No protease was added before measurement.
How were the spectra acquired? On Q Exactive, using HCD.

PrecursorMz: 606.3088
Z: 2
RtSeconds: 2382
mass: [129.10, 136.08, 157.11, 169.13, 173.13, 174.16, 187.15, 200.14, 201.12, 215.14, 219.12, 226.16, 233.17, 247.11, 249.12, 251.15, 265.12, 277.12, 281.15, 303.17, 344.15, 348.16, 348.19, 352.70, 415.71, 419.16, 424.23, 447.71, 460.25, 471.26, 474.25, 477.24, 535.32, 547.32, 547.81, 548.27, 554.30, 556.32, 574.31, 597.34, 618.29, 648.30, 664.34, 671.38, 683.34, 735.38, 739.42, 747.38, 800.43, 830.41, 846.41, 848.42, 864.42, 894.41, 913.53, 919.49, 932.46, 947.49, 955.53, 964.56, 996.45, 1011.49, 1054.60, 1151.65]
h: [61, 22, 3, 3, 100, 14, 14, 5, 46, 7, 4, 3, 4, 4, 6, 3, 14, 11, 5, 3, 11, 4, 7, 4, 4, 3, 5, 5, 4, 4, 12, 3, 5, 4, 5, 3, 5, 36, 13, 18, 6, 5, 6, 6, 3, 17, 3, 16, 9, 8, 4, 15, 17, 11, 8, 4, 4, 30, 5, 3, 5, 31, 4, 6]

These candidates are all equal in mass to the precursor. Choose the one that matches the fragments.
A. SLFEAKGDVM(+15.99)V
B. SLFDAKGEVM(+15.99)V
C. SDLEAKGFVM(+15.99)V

Choice A (SLFEAKGDVM(+15.99)V). b and y ions matched in the spectrum: 11 for A, 8 for B and 4 for C.

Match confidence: very strong
Peak annotations: y2 (265.12), y6 (664.34), y7 (735.38), y8 (864.42), y9 (1011.49), b2 (201.12), b3 (348.19), b4 (477.24), b8 (848.42), b9 (947.49), b9 2+ (474.25), y2-H2O (247.11), y7-CH4SO (671.38), y8-H2O (846.41), b8-H2O (830.41), b8-H2O 2+ (415.71), a2 (173.13), a9 (919.49), p-CH4SO 2+ (574.31), internal AK (200.14), internal FE-CO (249.12), internal FE (277.12), internal FEA (348.16), internal GDVM(+15.99) (419.16)